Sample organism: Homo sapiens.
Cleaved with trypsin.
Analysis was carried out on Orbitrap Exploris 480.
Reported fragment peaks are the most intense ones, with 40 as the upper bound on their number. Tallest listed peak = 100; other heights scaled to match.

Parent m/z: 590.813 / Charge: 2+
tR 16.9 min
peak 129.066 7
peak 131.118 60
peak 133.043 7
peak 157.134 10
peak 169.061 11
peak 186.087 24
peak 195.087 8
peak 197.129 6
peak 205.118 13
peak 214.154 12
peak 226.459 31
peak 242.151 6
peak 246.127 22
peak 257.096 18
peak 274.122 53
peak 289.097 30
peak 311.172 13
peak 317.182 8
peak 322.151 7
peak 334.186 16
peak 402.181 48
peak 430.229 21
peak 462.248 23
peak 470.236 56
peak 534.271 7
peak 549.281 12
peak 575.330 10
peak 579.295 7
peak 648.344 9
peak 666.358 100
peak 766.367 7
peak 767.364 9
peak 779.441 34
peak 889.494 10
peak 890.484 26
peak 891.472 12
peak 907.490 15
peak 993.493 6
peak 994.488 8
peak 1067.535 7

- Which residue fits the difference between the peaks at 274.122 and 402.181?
  The gap is 128.059, which matches glutamine (Q), residue mass 128.059.

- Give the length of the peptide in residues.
  The peptide is 11 residues long.

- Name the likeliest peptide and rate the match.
  * LC[Carbamidomethyl]QIPVHGASV (0.99)

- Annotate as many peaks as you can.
  y7 666.358, y5 470.236, b2 274.122, b3 402.181, y8 779.441, int C[Carbamidomethyl]Q 289.097, int PVHGA 462.248, a2 246.127, int PVH 334.186, y2 205.118, int PVHGAS 549.281, int QI-28 214.154, y9-18 889.494, y7-18 648.344, int HG 195.087, y10 1067.535, imm C(cam) 133.043, y10^2 534.271, int GA 129.066, int PV 197.129, int QI 242.151